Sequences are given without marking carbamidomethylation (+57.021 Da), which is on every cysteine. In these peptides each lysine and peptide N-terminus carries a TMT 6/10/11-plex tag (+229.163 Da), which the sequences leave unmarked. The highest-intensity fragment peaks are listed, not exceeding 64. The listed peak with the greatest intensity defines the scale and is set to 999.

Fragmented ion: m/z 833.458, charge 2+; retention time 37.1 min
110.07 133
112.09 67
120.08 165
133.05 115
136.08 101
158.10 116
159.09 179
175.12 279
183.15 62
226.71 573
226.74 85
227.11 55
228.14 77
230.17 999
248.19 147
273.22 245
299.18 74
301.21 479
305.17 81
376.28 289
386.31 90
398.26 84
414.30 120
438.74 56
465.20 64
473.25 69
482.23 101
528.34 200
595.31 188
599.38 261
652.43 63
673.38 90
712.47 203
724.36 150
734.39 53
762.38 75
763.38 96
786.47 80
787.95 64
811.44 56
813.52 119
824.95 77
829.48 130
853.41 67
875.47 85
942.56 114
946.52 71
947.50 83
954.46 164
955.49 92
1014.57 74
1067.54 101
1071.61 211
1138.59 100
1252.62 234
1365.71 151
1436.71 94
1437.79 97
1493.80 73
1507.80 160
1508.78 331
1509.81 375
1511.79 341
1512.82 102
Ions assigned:
mz,ion
112.09,Imm-R-NH3
120.08,Imm-F
133.05,Imm-C(cam)
158.10,y1-NH3+
175.12,y1+
228.14,int(IN)
230.17,cleaved tag
273.22,a1+
299.18,int(INA)
301.21,b1+
305.17,y2-NH3+
386.31,a2+
414.30,b2+
465.20,y3-NH3+
482.23,y3+
528.34,b3+
595.31,y4+
599.38,b4+
712.47,b5+
724.36,y5+
813.52,b6+
824.95,parent-NH3++
942.56,b7+
954.46,y7+
1067.54,y8+
1071.61,b8+
1138.59,y9+
1252.62,y10+
1365.71,y11+
Top hit: AINAITEELCFR
Probability: 0.99
Other possibilities: nothing close
Modified residues: only the fixed ones; Intensity explained: 54%; Bonds covered: 10 of 11; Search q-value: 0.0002; Protein's organism: Arabidopsis thaliana; Precursor neutral mass: 1664.901 Da; Order taken from the database: C10-F11

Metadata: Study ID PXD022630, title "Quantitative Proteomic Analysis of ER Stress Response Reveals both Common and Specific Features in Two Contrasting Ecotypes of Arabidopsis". Source species: Arabidopsis thaliana. The digesting enzyme was trypsin. Instrument = Q Exactive; fragmentation = HCD.